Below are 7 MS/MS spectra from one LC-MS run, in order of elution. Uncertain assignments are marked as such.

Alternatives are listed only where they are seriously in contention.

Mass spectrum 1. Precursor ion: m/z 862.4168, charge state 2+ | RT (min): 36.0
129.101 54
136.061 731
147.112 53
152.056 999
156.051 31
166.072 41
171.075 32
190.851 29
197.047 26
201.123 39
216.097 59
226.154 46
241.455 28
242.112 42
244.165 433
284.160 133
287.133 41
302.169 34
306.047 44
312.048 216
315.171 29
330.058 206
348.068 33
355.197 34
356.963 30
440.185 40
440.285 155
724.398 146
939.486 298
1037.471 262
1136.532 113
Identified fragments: 129.101: y(1)-H2O+ | 147.112: y(1)+ | 201.123: b(2)+ | 216.097: int. GTG | 226.154: y(2)-H2O+ | 244.165: y(2)+ | 284.160: b(3)-H2O+ | 287.133: int. ASQ | 302.169: b(3)+ | 355.197: b(4)-H2O+ | 440.285: y(4)+ | 724.398: y(8)-H3PO4+ | 939.486: y(10)-H3PO4+ | 1037.471: y(10)+ | 1136.532: y(11)+
Top hit: ISTASQVSQGTGS[Phospho]PVPK (prob. 85%) or ISTASQVSQGT[Phospho]GSPVPK (prob. 10%)
Elemental formula: C69H119N20O29P; Order taken from the database: I1-S2, A4-Q6, S8-S13, P14-V15

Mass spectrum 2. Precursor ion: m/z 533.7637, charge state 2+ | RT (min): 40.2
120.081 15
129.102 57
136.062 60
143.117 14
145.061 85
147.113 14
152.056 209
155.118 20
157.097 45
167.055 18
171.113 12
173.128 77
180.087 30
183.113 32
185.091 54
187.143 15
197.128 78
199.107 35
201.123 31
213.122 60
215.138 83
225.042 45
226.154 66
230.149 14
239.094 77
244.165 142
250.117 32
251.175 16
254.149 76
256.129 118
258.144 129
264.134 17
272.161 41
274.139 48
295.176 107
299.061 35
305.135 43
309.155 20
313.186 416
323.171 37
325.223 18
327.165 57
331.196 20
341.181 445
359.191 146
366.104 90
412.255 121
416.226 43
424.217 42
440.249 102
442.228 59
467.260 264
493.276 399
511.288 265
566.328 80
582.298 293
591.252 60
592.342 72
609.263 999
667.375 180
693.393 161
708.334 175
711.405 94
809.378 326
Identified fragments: 129.102: y(1)-H2O+ | 143.117: int. GL-CO | 145.061: b(2)+ | 147.113: y(1)+ | 171.113: int. GL | 173.128: int. TV-CO | 183.113: int. TV-H2O | 187.143: int. LT-CO | 197.128: int. VP | 199.107: int. PT | 201.123: int. TV | 215.138: int. LT | 226.154: y(2)-H2O+ | 230.149: a(3)+ | 244.165: y(2)+ | 254.149: int. GLT-H2O | 258.144: b(3)+ | 272.161: int. GLT | 305.135: y(5)++ | 313.186: y(3)-H3PO4+ | 331.196: a(4)+ | 341.181: b(4)-H2O+ | 359.191: b(4)+ | 366.104: int. PTS[Phospho] | 440.249: b(5)-H2O+ | 511.288: y(5)-H3PO4+ | 591.252: y(5)-H2O+ | 609.263: y(5)+ | 708.334: y(6)+ | 711.405: y(7)-H3PO4+ | 809.378: y(7)+
Top hit: SGLTVPTS[Phospho]PK (prob. 95%)
Elemental formula: C43H76N11O18P; Order taken from the database: S1-G2, P6-S8

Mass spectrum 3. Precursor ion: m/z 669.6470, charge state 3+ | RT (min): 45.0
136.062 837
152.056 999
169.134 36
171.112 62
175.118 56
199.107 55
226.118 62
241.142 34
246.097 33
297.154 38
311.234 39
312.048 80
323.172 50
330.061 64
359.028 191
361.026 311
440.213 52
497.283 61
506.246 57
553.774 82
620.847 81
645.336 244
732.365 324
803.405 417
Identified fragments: 171.112: a(2)+ | 175.118: y(1)+ | 199.107: b(2)+ | 297.154: int. PQA | 323.172: y(5)++ | 440.213: b(5)-H2O+ | 506.246: y(9)-NH3++ | 645.336: y(5)+ | 732.365: y(6)+ | 803.405: y(7)+
Top hit: TPASTPVSGT[Phospho]PQASPMIER (prob. 45%) or TPAST[Phospho]PVSGTPQASPMIER (prob. 20%) or TPAS[Phospho]TPVSGTPQASPMIER (prob. 10%) or TPASTPVS[Phospho]GTPQASPMIER (prob. 5%)

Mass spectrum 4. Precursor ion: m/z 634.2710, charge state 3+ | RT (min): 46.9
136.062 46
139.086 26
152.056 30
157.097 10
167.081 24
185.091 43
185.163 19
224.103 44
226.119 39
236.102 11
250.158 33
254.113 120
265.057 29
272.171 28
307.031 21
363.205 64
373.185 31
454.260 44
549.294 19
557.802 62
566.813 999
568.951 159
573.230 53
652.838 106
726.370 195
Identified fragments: 157.097: int. PS-CO | 167.081: b(2)-H3PO4+ | 185.091: int. PS | 226.119: int. PQ | 250.158: y(4)++ | 254.113: b(3)-H3PO4+ | 265.057: b(2)+ | 272.171: y(2)+ | 363.205: y(6)++ | 454.260: y(8)-H3PO4++ | 566.813: y(10)-H3PO4++ | 573.230: b(6)-H3PO4+ | 652.838: y(12)-H3PO4++ | 726.370: y(13)-H3PO4++
Top hit: S[Phospho]PSFGDPQLS[Phospho]PEARPR (prob. 80%) or SPS[Phospho]FGDPQLS[Phospho]PEARPR (prob. 20%)

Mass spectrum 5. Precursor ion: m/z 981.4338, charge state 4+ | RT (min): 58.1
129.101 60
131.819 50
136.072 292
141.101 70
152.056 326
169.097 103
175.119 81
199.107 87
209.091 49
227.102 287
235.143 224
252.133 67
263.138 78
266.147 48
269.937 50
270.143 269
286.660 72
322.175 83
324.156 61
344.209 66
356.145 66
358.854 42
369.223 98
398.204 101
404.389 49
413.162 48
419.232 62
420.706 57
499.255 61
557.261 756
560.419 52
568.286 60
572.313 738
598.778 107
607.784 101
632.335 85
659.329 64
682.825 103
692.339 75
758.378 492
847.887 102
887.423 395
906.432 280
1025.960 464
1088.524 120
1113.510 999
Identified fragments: 141.101: int. PA-CO | 169.097: int. PA | 175.119: y(1)+ | 199.107: int. EP-CO | 209.091: int. EP-H2O | 227.102: int. EP | 235.143: a(2)+ | 252.133: int. PAT-H2O | 263.138: b(2)+ | 270.143: int. PAT | 286.660: y(5)++ | 324.156: int. EPP | 356.145: int. PEE | 398.204: int. PATQ | 557.261: y(10)++ | 572.313: y(5)+ | 598.778: y(11)-H3PO4++ | 682.825: y(13)-H3PO4++ | 758.378: y(7)+ | 887.423: y(8)+ | 1113.510: b(10)+
Top hit: YVEPPEMIGPMRPEQFSDEVEPAT[Phospho]PEEGEPATQR (prob. 80%) or YVEPPEMIGPMRPEQFS[Phospho]DEVEPATPEEGEPATQR (prob. 10%)

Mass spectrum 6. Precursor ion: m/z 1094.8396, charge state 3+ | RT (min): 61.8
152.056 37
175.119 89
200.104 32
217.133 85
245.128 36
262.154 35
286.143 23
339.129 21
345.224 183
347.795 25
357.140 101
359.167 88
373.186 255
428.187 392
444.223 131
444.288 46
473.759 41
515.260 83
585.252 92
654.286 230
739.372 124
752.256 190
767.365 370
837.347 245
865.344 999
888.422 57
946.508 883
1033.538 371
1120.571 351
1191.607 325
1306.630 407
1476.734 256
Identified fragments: 175.119: y(1)+ | 200.104: int. QA | 217.133: int. PF-CO | 245.128: int. PF | 345.224: y(3)+ | 357.140: int. GPSD | 359.167: b(3)+ | 373.186: int. PFQ | 428.187: b(4)-H3PO4+ | 444.223: int. PFQA | 444.288: y(4)+ | 473.759: y(9)++ | 515.260: int. PFQAA | 585.252: int. PSDGLD | 654.286: b(6)-H3PO4+ | 752.256: b(6)+ | 767.365: b(7)-H3PO4+ | 837.347: a(7)+ | 865.344: b(7)+ | 888.422: y(18)++ | 946.508: y(9)+ | 1033.538: y(10)+ | 1120.571: y(11)+ | 1191.607: y(12)+ | 1306.630: y(13)+ | 1476.734: y(15)+
Top hit: RSDS[Phospho]PEIPFQAAAGPSDGLDASSPGNSFVGLR (prob. 85%)
Elemental formula: C137H213N40O52P; Order taken from the database: R1-D3, S4-E6, P8-G14, P15-D17, G18-L19, P24-F28, G30-L31

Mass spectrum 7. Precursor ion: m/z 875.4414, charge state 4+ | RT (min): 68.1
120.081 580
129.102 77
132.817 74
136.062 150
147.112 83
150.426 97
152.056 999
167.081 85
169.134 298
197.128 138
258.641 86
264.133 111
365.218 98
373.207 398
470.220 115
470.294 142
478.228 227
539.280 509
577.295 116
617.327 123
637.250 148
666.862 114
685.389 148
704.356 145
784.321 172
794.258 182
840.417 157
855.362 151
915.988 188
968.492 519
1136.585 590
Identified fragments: 120.081: F immonium | 129.102: y(1)-H2O+ | 147.112: y(1)+ | 169.134: b(3)-H2O++ | 197.128: int. PV | 365.218: int. PAPV | 373.207: y(3)+ | 470.220: int. PADVS | 470.294: b(4)+ | 478.228: int. PPPAD | 539.280: y(5)-H3PO4+ | 577.295: int. PPPADV | 617.327: b(12)++ | 637.250: y(5)+ | 666.862: b(13)++ | 784.321: y(6)+ | 855.362: y(7)+ | 968.492: b(9)+ | 1136.585: b(11)+
Top hit: KILDPNTGEPAPVLSSPPPADVSTFLAFPS[Phospho]PEK (prob. 90%)
Elemental formula: C157H245N36O52P; Order taken from the database: K1-D4, P5-E9, P10-A11, L14-L26, P29-S30, P31-E32

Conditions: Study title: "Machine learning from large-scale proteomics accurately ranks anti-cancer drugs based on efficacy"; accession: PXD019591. Sample from Homo sapiens. Proteomic and phosphoproteomic profiling of a panel of AML, esophageal and hepatocellular carcinoma cell lines, each grown in three independent cultures, to train a machine learning model that ranks anti-cancer drugs by efficacy. Runs are basal profiles without drug treatment. Urea lysis, trypsin digestion, Oasis HLB desalting, TiO2 phosphopeptide enrichment; LC-MS/MS on Dionex UltiMate 3000 with Q Exactive Plus, 60 min gradient, data-dependent HCD acquisition. The digestion used trypsin. Measured on Q Exactive Plus.